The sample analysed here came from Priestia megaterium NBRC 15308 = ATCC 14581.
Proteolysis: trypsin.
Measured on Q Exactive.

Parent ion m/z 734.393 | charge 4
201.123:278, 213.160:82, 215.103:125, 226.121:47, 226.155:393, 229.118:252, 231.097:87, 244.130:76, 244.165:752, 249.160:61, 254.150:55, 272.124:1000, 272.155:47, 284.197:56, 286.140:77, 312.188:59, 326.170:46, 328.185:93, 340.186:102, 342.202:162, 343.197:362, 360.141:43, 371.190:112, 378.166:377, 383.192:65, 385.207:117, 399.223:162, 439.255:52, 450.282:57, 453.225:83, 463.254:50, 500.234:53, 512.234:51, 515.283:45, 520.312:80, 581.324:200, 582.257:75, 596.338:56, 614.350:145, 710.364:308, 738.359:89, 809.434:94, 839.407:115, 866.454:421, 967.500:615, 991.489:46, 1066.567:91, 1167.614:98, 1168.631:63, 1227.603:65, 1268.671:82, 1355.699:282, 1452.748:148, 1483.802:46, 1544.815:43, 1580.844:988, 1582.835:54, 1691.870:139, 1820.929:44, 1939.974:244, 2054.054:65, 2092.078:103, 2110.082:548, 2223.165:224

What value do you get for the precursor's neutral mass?
2933.543 Da, which is the difference m/z − 1.00728 multiplied by 4.

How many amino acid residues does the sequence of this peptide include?
27 residues in total.

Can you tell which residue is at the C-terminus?
Lysine, written K.

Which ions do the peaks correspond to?
201.123 [int. TV]; 213.160 [int. VI]; 215.103 [int. DV]; 226.155 [int. PK]; 229.118 [int. ID]; 231.097 [int. TE]; 244.130 [a3+]; 272.124 [b3+]; 284.197 [int. IIG]; 286.140 [int. GVE]; 328.185 [int. DVI]; 342.202 [int. IDI]; 343.197 [a4+]; 360.141 [int. TEE]; 371.190 [b4+]; 385.207 [int. GDVI]; 399.223 [int. DIIG]; 450.282 [y3+]; 515.283 [int. PKSTT]; 581.324 [y4+]; 614.350 [int. PKSTTV]; 710.364 [y5+]; 809.434 [y6+]; 866.454 [y7+]; 967.500 [y8+]; 1066.567 [y9+]; 1167.614 [y10+]; 1168.631 [y21++]; 1268.671 [y11+]; 1355.699 [y12+]; 1483.802 [y13+]; 1580.844 [y14+]; 1691.870 [y15-H2O+]; 1820.929 [y16-H2O+]; 1939.974 [y17+]; 2092.078 [y19-H2O+]; 2110.082 [y19+]; 2223.165 [y20+]

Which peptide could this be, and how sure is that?
VGDVIDIIGLTEEPKSTTVTGVEMFRK
Probability: 99%

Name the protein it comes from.
Elongation factor Tu (tuf, A0A0B6AH72), residues 240 to 266.

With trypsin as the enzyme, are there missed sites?
2, after K15 and R26.